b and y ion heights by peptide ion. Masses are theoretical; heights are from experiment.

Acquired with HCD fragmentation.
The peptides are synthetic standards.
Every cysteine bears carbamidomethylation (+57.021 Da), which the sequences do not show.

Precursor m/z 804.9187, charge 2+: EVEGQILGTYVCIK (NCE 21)
147.113	12	y(1)
229.118	12	b(2)
260.197	5	y(2)
358.161	10	b(3)
415.182	3	b(4)
420.228	25	y(3)
477.260	1	y(8)^2
519.296	14	y(4)
533.802	1	y(9)^2
543.241	22	b(5)
597.831	2	y(10)^2
626.342	2	y(11)^2
656.325	36	b(6)
682.359	21	y(5)
690.863	19	y(12)^2
740.397	1	y(13)^2
769.409	26	b(7)
783.407	15	y(6)
826.430	4	b(8)
840.428	100	y(7)
927.478	4	b(9)
953.512	74	y(8)
1066.597	29	y(9)
1090.542	2	b(10)
1189.610	3	b(11)
1194.655	4	y(10)
1251.677	13	y(11)
1349.641	1	b(12)
1380.719	7	y(12)
1462.725	2	b(13)

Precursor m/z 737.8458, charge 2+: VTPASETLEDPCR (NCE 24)
175.119	1	y(1)
201.123	5	b(2)
369.213	1	b(4)
432.202	8	y(3)
456.245	1	b(5)
547.229	4	y(4)
553.743	1	y(9)^2
585.288	1	b(6)
589.261	1	y(10)^2
637.788	100	y(11)^2
676.272	5	y(5)
686.336	1	b(7)
688.312	5	y(12)^2
789.356	3	y(6)
799.420	1	b(8)
890.404	5	y(7)
928.462	1	b(9)
1019.446	2	y(8)
1043.489	1	b(10)
1106.478	6	y(9)
1140.542	1	b(11)
1177.515	2	y(10)
1274.568	9	y(11)
1375.616	1	y(12)

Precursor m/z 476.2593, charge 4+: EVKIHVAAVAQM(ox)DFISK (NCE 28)
147.113	40	y(1)
229.118	13	b(2)
234.145	100	y(2)
247.652	2	y(4)^2
340.206	3	b(10)^3
347.229	55	y(3)
353.716	3	b(6)^2
378.683	9	y(6)^2
389.235	15	b(7)^2
424.753	82	b(8)^2
442.713	3	y(7)^2
474.287	63	b(9)^2
494.297	49	y(4)
509.806	47	b(10)^2
573.835	20	b(11)^2
607.356	17	b(5)
609.324	97	y(5)
704.866	7	b(13)^2
706.425	3	b(6)
756.360	60	y(6)
848.499	12	b(8)
947.567	9	b(9)
1018.604	6	b(10)

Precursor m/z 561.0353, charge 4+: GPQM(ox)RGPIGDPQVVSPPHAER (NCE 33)
155.081	24	b(2)
175.119	34	y(1)
256.632	13	y(4)^2
305.159	16	y(5)^2
353.685	98	y(6)^2
370.679	10	b(7)^2
375.199	14	y(3)
397.201	47	y(7)^2
406.219	66	y(11)^3
427.221	17	b(8)^2
446.735	8	y(8)^2
496.270	15	y(9)^2
512.258	15	y(4)
513.245	47	b(10)^2
560.299	7	y(10)^2
608.825	22	y(11)^2
609.310	79	y(5)
625.801	68	b(12)^2
666.339	10	y(12)^2
675.335	25	b(13)^2
706.363	97	y(6)
793.395	100	y(7)
853.435	19	b(8)
892.464	53	y(8)
910.456	8	b(9)
991.532	17	y(9)
1025.483	41	b(10)

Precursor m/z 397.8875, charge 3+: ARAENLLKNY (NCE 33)
182.081	11	y(1)
214.616	1	b(4)^2
228.146	10	b(2)
269.155	1	y(4)^2
271.638	2	b(5)^2
296.124	14	y(2)
299.183	6	b(3)
328.180	1	b(6)^2
424.219	26	y(3)
428.225	39	b(4)
448.769	1	b(8)^2
505.791	5	b(9)^2
537.303	14	y(4)
542.268	100	b(5)
650.387	1	y(5)
655.352	17	b(6)
768.436	11	b(7)
896.531	2	b(8)

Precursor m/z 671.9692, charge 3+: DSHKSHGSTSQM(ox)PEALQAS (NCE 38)
106.050	39	y(1)
177.087	41	y(2)
203.066	1	b(2)
278.130	1	b(5)^2
305.146	6	y(3)
340.125	18	b(3)
346.659	2	b(6)^2
375.170	1	b(7)^2
418.230	1	y(4)
418.686	2	b(8)^2
468.220	9	b(4)
469.210	4	b(9)^2
512.726	7	b(10)^2
555.252	5	b(5)
576.755	55	b(11)^2
650.273	100	b(12)^2
692.311	6	b(6)
698.799	3	b(13)^2
715.362	2	y(7)
749.333	10	b(7)
763.320	26	b(14)^2
798.839	31	b(15)^2
836.365	3	b(8)
855.381	6	b(16)^2
919.410	2	b(17)^2
937.412	3	b(9)
1024.444	2	b(10)
1152.503	7	b(11)
1299.538	4	b(12)

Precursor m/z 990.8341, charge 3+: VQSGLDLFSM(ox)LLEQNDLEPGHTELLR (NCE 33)
175.119	15	y(1)
228.134	45	b(2)
288.203	5	y(2)
315.166	10	b(3)
372.188	3	b(4)
384.722	5	y(6)^2
401.287	9	y(3)
413.233	1	y(7)^2
461.759	20	y(8)^2
485.272	3	b(5)
526.280	2	y(9)^2
530.330	8	y(4)
582.822	2	y(10)^2
631.377	15	y(5)
713.383	4	b(7)
761.386	4	y(13)^2
768.436	6	y(6)
825.458	4	y(7)
825.908	3	y(14)^2
860.451	3	b(8)
882.450	3	y(15)^2
922.510	100	y(8)
938.992	2	y(16)^2
1012.510	1	y(17)^2
1051.553	18	y(9)
1056.026	4	y(18)^2
1094.519	2	b(10)
1164.637	11	y(10)
1207.603	1	b(11)
1243.615	1	y(21)^2
1279.664	6	y(11)
1372.184	1	y(24)^2
1393.707	10	y(12)
1521.766	7	y(13)
1650.808	7	y(14)
1763.892	3	y(15)
1876.976	1	y(16)

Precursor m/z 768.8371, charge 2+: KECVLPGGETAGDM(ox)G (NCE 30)
223.075	41	y(2)
258.145	6	b(2)
338.102	9	y(3)
395.123	21	y(4)
418.175	4	b(3)
466.160	12	y(5)
517.244	22	b(4)
567.208	10	y(6)
630.328	100	b(5)
727.381	6	b(6)
784.402	4	b(7)
841.424	5	b(8)
907.346	92	y(10)
970.466	15	b(9)
1020.430	9	y(11)
1071.514	11	b(10)
1142.551	17	b(11)
1199.573	5	b(12)
1314.599	10	b(13)

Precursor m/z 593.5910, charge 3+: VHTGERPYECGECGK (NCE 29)
147.113	1	y(1)
204.134	3	y(2)
237.135	42	b(2)
338.182	4	b(3)
340.677	1	b(6)^2
364.165	6	y(3)
550.213	1	y(9)^2
628.263	2	y(10)^2
708.304	3	b(12)^2
710.260	2	y(6)
721.295	19	y(12)^2
771.819	100	y(13)^2
816.830	1	b(14)^2
840.349	2	y(14)^2

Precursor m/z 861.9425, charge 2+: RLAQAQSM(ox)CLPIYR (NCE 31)
175.119	23	y(1)
338.182	3	y(2)
540.325	3	b(5)
548.319	8	y(4)
588.287	4	b(10)^2
661.403	5	y(5)
668.384	4	b(6)
821.434	100	y(6)
1062.482	3	b(9)
1175.566	12	b(10)
1385.703	4	b(12)
1566.777	4	y(13)